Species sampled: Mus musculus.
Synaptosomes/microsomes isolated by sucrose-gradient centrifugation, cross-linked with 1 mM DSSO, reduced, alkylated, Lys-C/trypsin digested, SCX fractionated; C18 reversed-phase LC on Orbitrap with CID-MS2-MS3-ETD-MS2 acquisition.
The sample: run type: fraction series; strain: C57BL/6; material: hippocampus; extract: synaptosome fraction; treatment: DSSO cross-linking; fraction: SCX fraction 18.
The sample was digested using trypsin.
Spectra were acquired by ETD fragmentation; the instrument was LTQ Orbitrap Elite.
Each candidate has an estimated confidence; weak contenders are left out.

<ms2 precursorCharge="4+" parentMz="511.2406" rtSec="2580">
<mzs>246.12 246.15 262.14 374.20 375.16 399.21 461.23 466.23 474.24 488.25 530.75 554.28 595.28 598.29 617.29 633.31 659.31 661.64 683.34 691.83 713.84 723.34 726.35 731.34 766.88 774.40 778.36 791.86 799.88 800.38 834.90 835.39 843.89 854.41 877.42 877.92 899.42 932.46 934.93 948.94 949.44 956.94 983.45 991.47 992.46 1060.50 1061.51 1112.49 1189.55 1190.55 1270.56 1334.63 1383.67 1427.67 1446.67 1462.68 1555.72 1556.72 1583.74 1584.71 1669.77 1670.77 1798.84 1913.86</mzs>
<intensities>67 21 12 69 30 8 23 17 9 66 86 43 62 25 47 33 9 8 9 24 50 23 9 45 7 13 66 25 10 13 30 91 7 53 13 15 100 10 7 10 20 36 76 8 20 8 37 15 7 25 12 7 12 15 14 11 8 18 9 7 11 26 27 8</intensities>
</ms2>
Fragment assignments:
262.14: y2
633.31: y5
246.12: z2
375.16: z3
488.25: z4
617.29: z5
466.23: z8^2
1060.50: z9
530.75: z9^2
1189.55: z10
595.28: z10^2
659.31: z11^2
723.34: z12^2
791.86: z13^2
835.39: z14^2
948.94: z16^2
246.15: c2
374.20: c3
461.23: c4
598.29: c5
726.35: c6
854.41: c7
983.45: c8
1112.49: c9
1270.56: c11
713.84: c12^2
1555.72: c13
778.36: c13^2
834.90: c14^2
899.42: c15^2
956.94: c16^2
774.40: z6+H
932.46: z8+H
1061.51: z9+H
1190.55: z10+H
1446.67: z12+H
1583.74: z13+H
1670.77: z14+H
949.44: z16^2 iso1
Peptide: EVQSHQQEEASRELEDK
Posterior probability: 99%
Mods: none; Calculated mass: 2040.9348 Da; Share of listed intensity explained: 79%; Backbone bonds with an ion: 15 of 16; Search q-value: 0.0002; Organism: Mus musculus; Observed mass: 2040.933 Da